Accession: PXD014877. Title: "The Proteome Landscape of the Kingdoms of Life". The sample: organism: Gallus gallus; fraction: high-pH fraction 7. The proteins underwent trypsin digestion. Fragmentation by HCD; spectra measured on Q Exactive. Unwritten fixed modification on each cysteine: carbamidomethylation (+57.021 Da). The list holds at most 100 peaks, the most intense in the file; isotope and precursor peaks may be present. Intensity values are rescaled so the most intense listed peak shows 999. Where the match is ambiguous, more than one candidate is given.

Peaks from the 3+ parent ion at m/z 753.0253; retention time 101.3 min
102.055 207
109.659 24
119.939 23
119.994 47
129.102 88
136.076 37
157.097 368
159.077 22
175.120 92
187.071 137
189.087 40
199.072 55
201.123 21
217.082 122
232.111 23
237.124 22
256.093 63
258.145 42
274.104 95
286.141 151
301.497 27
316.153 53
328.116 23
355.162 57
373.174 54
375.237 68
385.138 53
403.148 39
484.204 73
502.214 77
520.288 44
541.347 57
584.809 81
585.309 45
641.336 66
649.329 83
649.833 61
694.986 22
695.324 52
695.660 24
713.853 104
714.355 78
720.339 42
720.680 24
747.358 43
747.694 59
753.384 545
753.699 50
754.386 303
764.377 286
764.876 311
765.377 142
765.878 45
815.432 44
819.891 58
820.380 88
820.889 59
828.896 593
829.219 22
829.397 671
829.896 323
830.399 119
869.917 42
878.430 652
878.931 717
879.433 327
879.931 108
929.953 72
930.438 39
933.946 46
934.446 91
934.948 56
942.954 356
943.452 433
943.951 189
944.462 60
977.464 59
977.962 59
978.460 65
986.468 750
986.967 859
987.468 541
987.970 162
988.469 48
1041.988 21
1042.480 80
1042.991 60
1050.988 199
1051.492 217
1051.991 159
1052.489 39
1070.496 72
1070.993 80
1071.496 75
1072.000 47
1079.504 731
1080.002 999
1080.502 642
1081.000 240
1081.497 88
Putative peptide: VGESEVETEEERIEHESIR (confident)
PTMs: none
Explained intensity: 88%
Source protein: tRNA (guanine(27)-N(2))-dimethyltransferase (TRMT1L, A0A8V0ZPD7)
Location: 56-74
Precursor neutral mass: 2256.054 Da
Stretches of unproven order: R12-E14, H15-E16, S17-I18
Ions assigned: immonium E = 102.055; a2 = 129.102; b2 = 157.097; internal GE-CO = 159.077; y1 = 175.120; internal GE = 187.071; internal ES-CO = 189.087; internal ES-H2O = 199.072; internal SI = 201.123; internal ES = 217.082; internal GES-H2O = 256.093; a3 = 258.145; internal GES = 274.104; b3 = 286.141; internal SEV = 316.153; b4-H2O = 355.162; b4 = 373.174; y3 = 375.237; internal GESE = 403.148; b5-H2O = 484.204; b5 = 502.214; y8++ = 520.288; y9++ = 584.809; y9++ 13C = 585.309; y5 = 641.336; y10++ = 649.329; y10++ 13C = 649.833; y11++ = 713.853; y11++ 13C = 714.355; prec-NH3+++ = 747.358; prec-NH3+++ 13C = 747.694; y12++ = 764.377; y12++ 13C = 764.876; y12++ 13C2 = 765.377; y12++ 13C3 = 765.878; y13-H2O++ = 819.891; y13-NH3++ = 820.380; y13++ = 828.896; y13++ 13C = 829.397; y13++ 13C2 = 829.896; y13++ 13C3 = 830.399; y14-NH3++ = 869.917; y14++ = 878.430; y14++ 13C = 878.931; y14++ 13C2 = 879.433; y14++ 13C3 = 879.931; y15-H2O++ = 933.946; y15-NH3++ = 934.446; y15-NH3++ 13C = 934.948; y15++ = 942.954; y15++ 13C = 943.452; y15++ 13C2 = 943.951; y16-H2O++ = 977.464; y16-H2O++ 13C = 977.962; y16-H2O++ 13C2 = 978.460; y16++ = 986.468; y16++ 13C = 986.967; y16++ 13C2 = 987.468; y16++ 13C3 = 987.970; b18++ = 1041.988; y17-NH3++ = 1042.480; y17++ = 1050.988; y17++ 13C = 1051.492; y17++ 13C2 = 1051.991; y17++ 13C3 = 1052.489; y18-H2O++ = 1070.496; y18-H2O++ 13C = 1070.993; y18-H2O++ 13C2 = 1071.496; y18-H2O++ 13C3 = 1072.000; y18++ = 1079.504; y18++ 13C = 1080.002; y18++ 13C2 = 1080.502; y18++ 13C3 = 1081.000